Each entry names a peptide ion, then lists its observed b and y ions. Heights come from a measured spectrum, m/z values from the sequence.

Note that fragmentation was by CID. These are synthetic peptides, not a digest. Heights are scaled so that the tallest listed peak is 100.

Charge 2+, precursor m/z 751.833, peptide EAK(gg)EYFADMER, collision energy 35
651.793; 100 y9++
931.398; 94 y7
768.334; 81 y6
1060.440; 81 y8
621.266; 70 y5
550.229; 49 y4
435.202; 37 y3
443.225; 27 b3
687.311; 20 y10++
735.331; 14 b5
534.735; 12 b8++
384.671; 10 y6++
953.436; 10 b7
304.162; 9 y2
1068.463; 8 b8
572.267; 7 b4
882.399; 7 b6
1328.546; 7 b10
530.724; 6 y8++
368.169; 5 b5++
466.203; 4 y7++
311.137; 3 y5++
1199.504; 3 b9
477.222; 2 b7++
1302.578; 2 y9
441.703; 1 b6++

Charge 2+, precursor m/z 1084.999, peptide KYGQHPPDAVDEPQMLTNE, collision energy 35
903.928; 100 b16++
1208.569; 98 b11
1337.612; 79 b12
1011.473; 69 b18++
1555.694; 63 y14
954.451; 60 b17++
614.305; 47 b5
832.387; 46 y7
923.437; 44 b8
847.386; 30 b15++
961.430; 28 y8
994.474; 17 b9
1020.952; 15 y18++
1093.542; 15 b10
1562.723; 15 b14
781.865; 11 b14++
1246.562; 11 y11
1693.764; 11 b15
939.420; 8 y17++
607.276; 5 y5
711.357; 5 b6
1076.456; 5 y9
1458.642; 5 y13
1806.848; 5 b16
1692.753; 4 y15
477.246; 3 b4
808.410; 3 b7
1175.525; 3 y10
1434.665; 3 b13
363.151; 2 y3
476.235; 2 y4
669.310; 2 b12++
717.836; 2 b13++
735.334; 2 y6
910.910; 2 y16++
846.880; 1 y15++
1877.833; 1 y17

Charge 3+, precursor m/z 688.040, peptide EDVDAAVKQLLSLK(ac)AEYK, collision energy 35
909.522; 100 y16++
880.477; 89 y7
876.973; 81 b16++
680.361; 52 y5
510.256; 48 y4
958.504; 38 b17++
310.176; 37 y2
591.822; 30 b11++
793.445; 30 y6
766.956; 28 y13++
776.933; 28 b14++
681.903; 27 y11++
731.437; 26 y12++
439.219; 24 y3
812.451; 24 b15++
993.562; 23 y8
440.742; 22 y7++
859.988; 19 y15++
601.246; 18 b6
617.856; 17 y10++
635.338; 17 b12++
967.036; 16 y17++
553.826; 15 y9++
497.284; 11 y8++
535.280; 11 b10++
802.475; 11 y14++
700.315; 10 b7
1182.636; 10 b11
530.209; 9 b5
1069.552; 9 b10
340.684; 6 y5++
397.226; 6 y6++
956.468; 6 b9
245.077; 5 b2
459.172; 4 b4
828.410; 4 b8
1234.704; 4 y10
1382.753; 4 b13
344.145; 3 b3
255.632; 2 y4++
691.880; 2 b13++
1106.646; 2 y9

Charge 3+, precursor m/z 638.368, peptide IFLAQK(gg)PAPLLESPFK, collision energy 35
826.972; 100 y14++
465.768; 68 y8++
930.529; 31 y8
770.430; 30 y13++
261.160; 24 b2
549.813; 23 y10++
720.393; 20 y6
983.567; 20 b8
900.506; 19 y15++
670.882; 18 y11++
734.912; 18 y12++
607.309; 14 y5
833.477; 14 y7
573.340; 12 b5
478.266; 11 y4
815.477; 11 b6
1098.619; 11 y10
374.244; 10 b3
492.287; 10 b8++
445.281; 7 b4
597.356; 7 b10++
540.814; 3 b9++
718.419; 3 b12++
391.234; 2 y3
408.242; 2 b6++
417.242; 2 y7++
456.769; 2 b7++
653.898; 2 b11++
761.935; 2 b13++
1001.567; 2 y9

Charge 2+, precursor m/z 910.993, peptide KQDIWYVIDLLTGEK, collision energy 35
775.420; 100 y7
1336.715; 49 y11
1150.635; 42 y10
987.572; 33 y9
888.504; 32 y8
660.393; 28 y6
1161.594; 28 b9
846.946; 26 y14++
834.414; 21 b6
1564.826; 21 y13
1046.567; 16 b8
485.272; 14 b4
671.351; 14 b5
1449.799; 14 y12
434.225; 11 y4
668.861; 11 y11++
744.909; 11 b12++
637.843; 9 b10++
1387.762; 9 b11
1692.884; 9 y14
333.177; 7 y3
372.188; 7 b3
388.213; 5 y7++
523.787; 5 b8++
581.301; 5 b9++
694.385; 5 b11++
725.403; 5 y12++
837.940; 5 b14++
933.483; 5 b7
1274.678; 5 b10
1674.874; 5 b14
575.821; 4 y10++
773.419; 4 b13++
782.917; 4 y13++
1545.831; 4 b13
467.245; 2 b7++

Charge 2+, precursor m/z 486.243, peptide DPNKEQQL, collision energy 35
420.696; 100 b7++
428.730; 33 y7++
712.326; 29 b6
455.225; 28 b4
840.385; 16 b7
759.400; 14 y6
260.160; 12 y2
645.357; 10 y5
380.203; 8 y6++
213.087; 7 b2
388.219; 7 y3
517.262; 7 y4
356.667; 6 b6++
584.267; 5 b5
327.130; 4 b3
228.116; 2 b4++
323.182; 2 y5++
292.637; 1 b5++

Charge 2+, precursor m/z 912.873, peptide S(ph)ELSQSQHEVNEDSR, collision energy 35
708.311; 100 y12++
764.853; 72 y13++
829.374; 50 y14++
985.433; 43 y8
848.374; 41 y7
1200.524; 40 y10
620.263; 38 y5
719.332; 29 y6
1563.596; 26 b13
262.151; 19 y2
1113.492; 13 y9
1205.483; 12 b10
664.795; 10 y11++
1106.415; 10 b9
1448.569; 10 b12
377.178; 9 y3
1415.615; 9 y12
410.132; 6 b3
603.245; 6 b10++
977.372; 6 b8
600.766; 5 y10++
506.221; 4 y4
1319.526; 3 b11
1328.583; 3 y11
497.164; 2 b4
712.255; 2 b6
825.818; 2 b14++
840.313; 2 b7
1650.628; 2 b14
297.048; 1 b2

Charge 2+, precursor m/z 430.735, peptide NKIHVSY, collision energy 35
340.198; 100 b6++
269.113; 95 y2
592.357; 95 b5
182.081; 62 y1
618.325; 59 y5
493.288; 53 b4
679.389; 33 b6
505.241; 31 y4
356.229; 22 b3
243.145; 16 b2
296.682; 16 b5++
368.182; 16 y3
373.713; 16 y6++
247.148; 3 b4++
746.420; 3 y6

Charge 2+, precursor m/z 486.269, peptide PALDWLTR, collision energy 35
803.441; 100 y6
690.357; 59 y5
575.330; 58 y4
397.208; 41 b4
874.478; 31 y7
169.097; 29 b2
389.251; 15 y3
282.181; 12 b3
276.167; 10 y2
583.287; 6 b5
696.372; 5 b6
175.119; 3 y1
437.743; 2 y7++
797.419; 2 b7
402.224; 1 y6++

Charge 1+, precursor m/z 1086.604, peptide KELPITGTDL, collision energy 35
716.383; 100 y7
955.509; 87 b9
829.467; 34 y8
581.366; 33 b5
840.483; 25 b8
682.413; 22 b6
506.246; 16 y5
739.435; 13 b7
371.229; 4 b3
468.282; 4 b4
958.509; 3 y9
619.330; 1 y6

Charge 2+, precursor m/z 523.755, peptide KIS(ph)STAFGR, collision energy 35
638.326; 100 y6
496.217; 92 b4
551.294; 50 y5
805.324; 45 y7
242.186; 34 b2
379.209; 31 y3
450.246; 28 y4
175.119; 14 y1
409.185; 13 b3
459.708; 13 y8++
668.302; 13 b6
815.370; 13 b7
232.140; 11 y2
918.408; 10 y8
872.391; 8 b8
276.150; 6 y5++
248.612; 4 b4++
408.189; 4 b7++
597.264; 4 b5
436.699; 2 b8++

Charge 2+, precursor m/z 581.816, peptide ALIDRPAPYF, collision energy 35
737.430; 100 b7
426.202; 89 y3
499.277; 77 b9++
489.756; 49 y8++
978.504; 41 y8
569.341; 33 b5
865.420; 31 y7
997.547; 30 b9
594.292; 22 y5
750.393; 12 y6
417.745; 11 b8++
185.128; 9 b2
546.298; 7 y9++
298.213; 5 b3
329.150; 5 y2
413.239; 4 b4
834.483; 4 b8
166.086; 3 y1
497.239; 3 y4
666.393; 3 b6
333.700; 2 b6++
375.700; 1 y6++